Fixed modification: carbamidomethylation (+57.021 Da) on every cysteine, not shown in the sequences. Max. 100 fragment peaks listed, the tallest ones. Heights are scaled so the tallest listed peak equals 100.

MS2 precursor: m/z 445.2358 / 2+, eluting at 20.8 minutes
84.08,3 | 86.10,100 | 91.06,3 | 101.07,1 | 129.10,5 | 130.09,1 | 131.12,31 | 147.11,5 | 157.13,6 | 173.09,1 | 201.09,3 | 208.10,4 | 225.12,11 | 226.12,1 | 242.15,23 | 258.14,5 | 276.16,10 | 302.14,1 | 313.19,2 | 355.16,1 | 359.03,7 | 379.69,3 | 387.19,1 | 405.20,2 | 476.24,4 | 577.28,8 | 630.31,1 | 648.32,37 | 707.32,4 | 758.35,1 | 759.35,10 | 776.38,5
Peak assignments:
147.11 → y1 +K
276.16 → y2 +E
405.20 → y3 +E
476.24 → y4 +A
577.28 → y5 +T
648.32 → y6 +A
776.38 → y7 +Q
242.15 → b2 +LQ
313.19 → b3 +A
129.10 → y1-H2O
130.09 → y1-NH3
258.14 → y2-H2O
387.19 → y3-H2O
630.31 → y6-H2O
759.35 → y7-NH3
379.69 → y7-H2O++
225.12 → b2-NH3
173.09 → internal AT
201.09 → internal AE
302.14 → internal TAE
84.08 → imm. K-NH3
86.10 → imm. L/I
101.07 → imm. Q
Top hit: LQATAEEK
ID confidence: very strong, 99%
Modified residues: none
Calculated monoisotopic mass: 888.4553 Da
Bonds covered: 7 of 7
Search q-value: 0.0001
Precursor neutral mass: 888.457 Da

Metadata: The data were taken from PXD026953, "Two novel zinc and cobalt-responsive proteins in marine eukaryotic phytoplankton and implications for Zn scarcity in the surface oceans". Cleavage enzyme: trypsin. Data acquired on Q Exactive.